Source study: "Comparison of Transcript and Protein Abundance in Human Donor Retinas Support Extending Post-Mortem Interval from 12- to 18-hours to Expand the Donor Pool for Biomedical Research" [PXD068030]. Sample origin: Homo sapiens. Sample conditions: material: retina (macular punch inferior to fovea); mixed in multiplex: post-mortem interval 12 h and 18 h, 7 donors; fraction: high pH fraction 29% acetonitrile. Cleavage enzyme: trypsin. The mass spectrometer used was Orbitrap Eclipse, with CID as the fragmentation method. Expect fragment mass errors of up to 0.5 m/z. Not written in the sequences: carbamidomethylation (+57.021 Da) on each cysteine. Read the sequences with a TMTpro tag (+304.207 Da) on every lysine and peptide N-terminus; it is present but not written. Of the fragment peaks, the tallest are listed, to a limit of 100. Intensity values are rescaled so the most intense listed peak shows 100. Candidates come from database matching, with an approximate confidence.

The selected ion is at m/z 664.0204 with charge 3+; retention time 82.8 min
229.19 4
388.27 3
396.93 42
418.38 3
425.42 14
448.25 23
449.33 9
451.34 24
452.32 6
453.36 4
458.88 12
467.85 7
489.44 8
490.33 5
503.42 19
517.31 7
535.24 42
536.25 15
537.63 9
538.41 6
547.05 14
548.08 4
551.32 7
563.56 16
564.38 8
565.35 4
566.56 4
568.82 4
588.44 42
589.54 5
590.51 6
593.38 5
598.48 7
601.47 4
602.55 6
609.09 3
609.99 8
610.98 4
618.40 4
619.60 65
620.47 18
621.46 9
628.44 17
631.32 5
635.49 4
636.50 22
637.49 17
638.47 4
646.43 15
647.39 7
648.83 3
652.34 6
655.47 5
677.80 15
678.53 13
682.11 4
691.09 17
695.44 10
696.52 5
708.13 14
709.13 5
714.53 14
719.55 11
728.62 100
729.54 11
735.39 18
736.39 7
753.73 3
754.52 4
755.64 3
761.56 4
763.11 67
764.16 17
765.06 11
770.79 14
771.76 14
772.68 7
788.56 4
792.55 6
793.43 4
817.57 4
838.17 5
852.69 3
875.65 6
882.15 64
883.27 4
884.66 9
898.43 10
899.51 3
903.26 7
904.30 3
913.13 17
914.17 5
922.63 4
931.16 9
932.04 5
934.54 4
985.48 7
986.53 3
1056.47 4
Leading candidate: VISSGSVASYVTSPQGF
Conf.: highly likely, 90%
Mods: only the fixed ones
Backbone bonds with an ion: 9 of 16
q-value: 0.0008
Protein: Basement membrane-specific heparan sulfate proteoglycan core protein (HSPG2, P98160)
Neutral mass: 1989.039 Da
Specificity: one end was not made by the enzyme
Residues the ladder does not order: V1-V7, P14-Q15
Ions assigned: 448.25: y4 | 449.33: y4 13C | 489.44: a2 | 503.42: b8(2+) | 535.24: y5 | 536.25: y5 13C | 547.05: b9(2+) | 619.60: b10-H2O(2+) | 628.44: b10(2+) | 677.80: b11(2+) | 719.55: b12-H2O(2+) | 728.62: b12(2+) | 735.39: y7 | 736.39: y7 13C | 763.11: b13-H2O(2+) | 884.66: b15(2+) | 898.43: y8 | 899.51: y8 13C | 913.13: b16(2+) | 934.54: b7 | 985.48: y9 | 986.53: y9 13C | 1056.47: y10